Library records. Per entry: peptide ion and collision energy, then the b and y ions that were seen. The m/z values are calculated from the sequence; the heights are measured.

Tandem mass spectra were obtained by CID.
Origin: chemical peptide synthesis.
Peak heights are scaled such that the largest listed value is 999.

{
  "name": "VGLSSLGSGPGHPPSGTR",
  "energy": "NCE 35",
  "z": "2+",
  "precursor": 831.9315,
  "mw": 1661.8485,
  "ions": [[270.181, 3, "b3"], [276.167, 2, "y2"], [333.188, 7, "y3"], [357.213, 2, "b4"], [420.220, 10, "y4"], [444.245, 6, "b5"], [453.233, 4, "y9^2"], [481.744, 4, "y10^2"], [517.273, 49, "y5"], [525.260, 6, "y11^2"], [525.272, 6, "b12^2"], [553.771, 15, "y12^2"], [557.329, 8, "b6"], [610.313, 18, "y13^2"], [614.326, 999, "y6"], [614.351, 999, "b7"], [622.325, 3, "b14^2"], [653.829, 33, "y14^2"], [694.352, 7, "b16^2"], [697.345, 41, "y15^2"], [701.383, 12, "b8"], [751.385, 46, "y7"], [753.887, 36, "y16^2"], [758.404, 17, "b9"], [782.397, 31, "y17^2"], [808.406, 19, "y8"], [855.457, 2, "b10"], [905.459, 117, "y9"], [912.479, 10, "b11"], [962.480, 126, "y10"], [1049.512, 828, "y11"], [1049.537, 828, "b12"], [1106.534, 182, "y12"], [1146.590, 36, "b13"], [1219.618, 33, "y13"], [1243.643, 5, "b14"], [1306.650, 21, "y14"], [1330.675, 12, "b15"], [1387.696, 7, "b16"], [1393.682, 9, "y15"], [1488.744, 14, "b17"], [1506.766, 5, "y16"]]
}

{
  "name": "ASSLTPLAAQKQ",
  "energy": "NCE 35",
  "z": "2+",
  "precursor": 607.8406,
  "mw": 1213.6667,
  "ions": [[246.108, 8, "b3"], [275.171, 168, "y2"], [359.193, 37, "b4"], [378.224, 27, "y7^2"], [403.230, 83, "y3"], [428.748, 26, "y8^2"], [460.240, 228, "b5"], [474.267, 157, "y4"], [485.290, 18, "y9^2"], [528.806, 145, "y10^2"], [534.806, 14, "b11^2"], [545.304, 200, "y5"], [557.293, 8, "b6"], [572.322, 30, "y11^2"], [658.388, 17, "y6"], [670.377, 76, "b7"], [741.414, 80, "b8"], [755.441, 999, "y7"], [812.451, 72, "b9"], [856.489, 336, "y8"], [940.510, 185, "b10"], [969.573, 28, "y9"], [1056.605, 23, "y10"], [1068.605, 177, "b11"]]
}

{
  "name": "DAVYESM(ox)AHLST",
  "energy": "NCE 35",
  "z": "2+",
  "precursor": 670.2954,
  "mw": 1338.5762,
  "ions": [[187.071, 2, "b2"], [207.098, 28, "y2"], [286.140, 358, "b3"], [320.182, 40, "y3"], [338.160, 21, "y6^2"], [446.197, 4, "y8^2"], [449.203, 147, "b4"], [457.241, 117, "y4"], [510.708, 30, "b9^2"], [527.729, 479, "y9^2"], [528.278, 479, "y5"], [567.250, 206, "b10^2"], [577.263, 382, "y10^2"], [578.246, 298, "b5"], [610.766, 999, "b11^2"], [612.782, 301, "y11^2"], [675.313, 17, "y6"], [762.345, 467, "y7"], [812.313, 128, "b7"], [883.350, 196, "b8"], [891.388, 438, "y8"], [1020.409, 125, "b9"], [1054.451, 934, "y9"], [1133.493, 282, "b10"], [1153.519, 31, "y10"], [1220.525, 70, "b11"]]
}

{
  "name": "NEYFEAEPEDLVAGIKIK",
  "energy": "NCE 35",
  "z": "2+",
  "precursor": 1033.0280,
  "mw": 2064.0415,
  "ions": [[388.292, 40, "y3"], [407.156, 112, "b3"], [501.376, 13, "y4"], [543.332, 3, "y10^2"], [554.225, 35, "b4"], [558.397, 47, "y5"], [591.858, 13, "y11^2"], [629.434, 85, "y6"], [656.380, 7, "y12^2"], [683.267, 44, "b5"], [691.898, 23, "y13^2"], [728.503, 40, "y7"], [754.304, 50, "b6"], [756.419, 28, "y14^2"], [829.954, 81, "y15^2"], [841.587, 156, "y8"], [883.347, 125, "b7"], [903.433, 7, "b16^2"], [911.485, 197, "y16^2"], [956.614, 46, "y9"], [959.975, 13, "b17^2"], [980.400, 16, "b8"], [1085.656, 18, "y10"], [1109.442, 8, "b9"], [1182.709, 999, "y11"], [1224.469, 31, "b10"], [1311.752, 229, "y12"], [1337.553, 16, "b11"], [1382.789, 234, "y13"], [1436.622, 27, "b12"], [1507.659, 23, "b13"], [1511.832, 125, "y14"], [1564.680, 9, "b14"], [1658.900, 72, "y15"], [1677.764, 44, "b15"], [1805.859, 7, "b16"], [1821.963, 11, "y16"], [1918.943, 5, "b17"]]
}

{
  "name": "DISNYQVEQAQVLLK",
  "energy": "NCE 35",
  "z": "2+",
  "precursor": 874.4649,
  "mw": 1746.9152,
  "ions": [[260.197, 70, "y2"], [316.150, 23, "b3"], [373.281, 410, "y3"], [400.255, 16, "y7^2"], [430.193, 48, "b4"], [472.349, 298, "y4"], [514.311, 47, "y9^2"], [578.340, 60, "y10^2"], [593.257, 305, "b5"], [600.408, 244, "y5"], [659.872, 62, "y11^2"], [671.445, 362, "y6"], [716.893, 145, "y12^2"], [721.315, 215, "b6"], [760.409, 603, "y13^2"], [799.504, 346, "y7"], [816.951, 194, "y14^2"], [820.384, 531, "b7"], [928.546, 999, "y8"], [949.426, 95, "b8"], [1027.615, 612, "y9"], [1077.485, 176, "b9"], [1148.522, 216, "b10"], [1155.673, 527, "y10"], [1276.580, 263, "b11"], [1318.737, 210, "y11"], [1375.649, 547, "b12"], [1432.779, 38, "y12"], [1488.733, 355, "b13"], [1519.812, 33, "y13"], [1601.817, 298, "b14"]]
}

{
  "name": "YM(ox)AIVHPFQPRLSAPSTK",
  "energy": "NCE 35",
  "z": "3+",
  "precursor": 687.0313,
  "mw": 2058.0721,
  "ions": [[216.626, 3, "y4^2"], [248.160, 8, "y2"], [252.145, 5, "y5^2"], [311.106, 117, "b2"], [335.193, 16, "y3"], [352.203, 16, "y7^2"], [366.181, 17, "b6^2"], [382.143, 119, "b3"], [414.707, 42, "b7^2"], [430.253, 27, "y8^2"], [432.245, 39, "y4"], [478.780, 40, "y9^2"], [488.241, 72, "b8^2"], [495.227, 107, "b4"], [503.282, 31, "y5"], [552.271, 66, "b9^2"], [590.314, 68, "y6"], [594.296, 131, "b5"], [600.797, 122, "b10^2"], [616.343, 170, "y11^2"], [664.870, 999, "y12^2"], [678.848, 284, "b11^2"], [703.398, 58, "y7"], [731.354, 161, "b6"], [733.399, 359, "y13^2"], [735.390, 46, "b12^2"], [782.933, 567, "y14^2"], [814.424, 47, "b14^2"], [828.407, 71, "b7"], [839.475, 221, "y15^2"], [859.500, 122, "y8"], [874.994, 425, "y16^2"], [906.467, 110, "b16^2"], [948.512, 89, "y17^2"], [956.552, 113, "y9"], [956.991, 113, "b17^2"], [975.476, 47, "b8"], [1084.611, 14, "y10"], [1103.534, 37, "b9"], [1200.587, 16, "b10"], [1231.679, 15, "y11"], [1328.732, 30, "y12"]]
}

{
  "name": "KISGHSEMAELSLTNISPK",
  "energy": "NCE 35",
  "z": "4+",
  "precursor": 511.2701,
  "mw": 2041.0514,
  "ions": [[147.113, 4, "y1"], [166.102, 2, "y3^2"], [175.104, 18, "b5^3"], [204.115, 2, "b6^3"], [222.644, 11, "y4^2"], [242.186, 11, "b2"], [244.166, 143, "y2"], [247.129, 9, "b7^3"], [262.153, 28, "b5^2"], [279.666, 29, "y5^2"], [305.669, 14, "b6^2"], [314.488, 7, "b9^3"], [329.218, 7, "b3"], [330.190, 212, "y6^2"], [331.198, 423, "y3"], [370.190, 41, "b7^2"], [386.732, 318, "y7^2"], [395.197, 42, "b11^3"], [424.208, 391, "b12^3"], [430.248, 165, "y8^2"], [435.711, 45, "b8^2"], [444.282, 352, "y4"], [461.903, 141, "b13^3"], [471.229, 78, "b9^2"], [486.790, 88, "y9^2"], [495.585, 999, "b14^3"], [523.299, 19, "b5"], [533.600, 155, "b15^3"], [535.750, 566, "b10^2"], [551.311, 20, "y10^2"], [558.325, 419, "y5"], [571.294, 388, "b16^3"], [571.954, 232, "y16^3"], [586.830, 22, "y11^2"], [592.292, 442, "b11^2"], [600.965, 513, "y17^3"], [632.656, 112, "b18^3"], [635.808, 910, "b12^2"], [638.659, 47, "y18^3"], [659.372, 838, "y6"], [692.350, 354, "b13^2"], [716.871, 15, "y13^2"], [739.373, 4, "b7"], [742.874, 62, "b14^2"], [760.387, 40, "y14^2"], [772.456, 146, "y7"], [799.896, 342, "b15^2"], [856.438, 27, "b16^2"], [857.427, 8, "y16^2"], [859.488, 63, "y8"], [870.414, 2, "b8"], [948.480, 1, "b18^2"], [957.485, 1, "y18^2"], [1070.494, 4, "b10"], [1183.578, 1, "b11"]]
}

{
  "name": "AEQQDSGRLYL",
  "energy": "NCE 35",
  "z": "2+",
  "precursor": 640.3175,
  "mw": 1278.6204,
  "ions": [[201.087, 19, "b2"], [295.165, 208, "y2"], [329.146, 35, "b3"], [354.706, 17, "y6^2"], [408.249, 33, "y3"], [412.219, 13, "y7^2"], [436.696, 31, "b8^2"], [457.204, 36, "b4"], [476.248, 5, "y8^2"], [493.239, 210, "b9^2"], [540.278, 286, "y9^2"], [564.350, 39, "y4"], [572.231, 59, "b5"], [574.770, 999, "b10^2"], [604.799, 48, "y10^2"], [621.372, 83, "y5"], [659.263, 74, "b6"], [708.404, 130, "y6"], [716.285, 8, "b7"], [823.431, 112, "y7"], [872.386, 98, "b8"], [951.489, 85, "y8"], [985.470, 455, "b9"], [1079.548, 24, "y9"], [1148.533, 26, "b10"]]
}